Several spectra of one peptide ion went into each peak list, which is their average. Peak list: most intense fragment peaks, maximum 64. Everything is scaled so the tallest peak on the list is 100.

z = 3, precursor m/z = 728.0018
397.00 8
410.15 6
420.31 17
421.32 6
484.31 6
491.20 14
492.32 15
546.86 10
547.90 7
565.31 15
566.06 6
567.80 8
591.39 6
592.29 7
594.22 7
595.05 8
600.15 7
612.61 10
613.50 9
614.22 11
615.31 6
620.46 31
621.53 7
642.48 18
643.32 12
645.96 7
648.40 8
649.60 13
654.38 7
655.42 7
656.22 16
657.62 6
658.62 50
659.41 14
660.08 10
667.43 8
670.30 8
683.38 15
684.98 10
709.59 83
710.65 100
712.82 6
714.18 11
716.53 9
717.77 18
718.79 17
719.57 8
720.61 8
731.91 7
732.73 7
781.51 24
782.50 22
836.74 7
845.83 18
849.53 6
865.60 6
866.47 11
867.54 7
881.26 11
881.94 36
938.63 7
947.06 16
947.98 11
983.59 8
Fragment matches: 983.59 -> b9, 658.62 -> b12^2+, 731.91 -> b13^2+, 781.51 -> b14^2+, 845.83 -> b15^2+, 947.06 -> b17^2+, 492.32 -> y4 or b9^2+
Peptide candidates:
1) (me2)-AYADGTQTFFNAFVEAMN(deam)R [0.45]
2) (me2)-AYADGTQTFFN(deam)AFVEAMNR [0.40]
3) something else [0.15]
Positional isomers that this scan does not fully resolve.

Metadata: The sample was prepared from Arabidopsis thaliana. MS/MS fragmentation: CID. Fragment masses are of low resolution, good to about 0.5 m/z.